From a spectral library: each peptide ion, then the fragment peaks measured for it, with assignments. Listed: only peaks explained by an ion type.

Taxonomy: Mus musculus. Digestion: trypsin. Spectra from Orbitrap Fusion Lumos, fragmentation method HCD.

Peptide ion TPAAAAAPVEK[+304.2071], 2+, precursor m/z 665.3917
776.48;100% = y4
451.32;34% = y1
580.36;29% = y2
465.25;24% = b6-H2O
240.13;22% = int. PAA
311.17;21% = int. PAAA
270.15;21% = b3
394.21;21% = b5-H2O
341.18;21% = b4
847.52;20% = y5
199.11;19% = b2
382.21;17% = int. PAAAA
483.26;16% = b6
453.25;16% = int. PAAAAA
412.22;14% = b5
252.14;11% = b3-H2O
679.44;11% = y3
Match probability: 0.99